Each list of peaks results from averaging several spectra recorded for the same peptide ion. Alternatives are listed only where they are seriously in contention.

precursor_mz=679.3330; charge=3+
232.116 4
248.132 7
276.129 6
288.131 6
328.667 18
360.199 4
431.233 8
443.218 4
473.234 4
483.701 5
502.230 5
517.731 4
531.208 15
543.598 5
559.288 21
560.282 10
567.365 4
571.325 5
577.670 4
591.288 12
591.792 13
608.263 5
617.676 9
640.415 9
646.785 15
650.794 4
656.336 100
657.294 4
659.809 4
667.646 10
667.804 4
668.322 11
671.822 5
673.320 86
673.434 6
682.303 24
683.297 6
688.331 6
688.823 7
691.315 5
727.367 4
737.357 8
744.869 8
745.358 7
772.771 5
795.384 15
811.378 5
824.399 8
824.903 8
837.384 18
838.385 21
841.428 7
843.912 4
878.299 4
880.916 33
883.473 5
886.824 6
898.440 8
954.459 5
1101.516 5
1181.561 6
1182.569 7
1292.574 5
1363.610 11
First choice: QFGGGTLGHPWGNAPGAAANR - 99%
Mods: none; Elemental formula: C89H130N30O26; Calculated mass: 2034.9773 Da; Explained intensity: 75%; Cleavages seen: 14 of 20; Protein's organism: Zea mays
Peak annotations:
ion	m/z
y7	656.34
p-H2O(3+)	673.32
y19(2+)	880.92
b14-NH3(2+)	682.30
y6	559.29
b9-NH3	838.39
y7(2+)	328.67
b9-H2O	837.38
b6-NH3	531.21
b13-NH3(2+)	646.79
y16(2+)	795.38
y12(2+) iso1	591.79
y12(2+)	591.29
b14-NH3	1363.61
y6 iso1	560.28
y10	898.44
y15(2+)	744.87
y4	431.23
y9-NH3	824.40
y15(2+) iso1	745.36
a2	248.13
y9	841.43
y12 iso1	1182.57
y14(2+) iso1	688.82
b2	276.13
y12	1181.56
y14(2+)	688.33
y20(2+)	954.46
b13-NH3	1292.57
y3	360.20
y8	727.37
y18-NH3(2+)	843.91
y13(2+)	659.81

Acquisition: The sample under study is from Zea mays. MS2 fragmentation method: CID.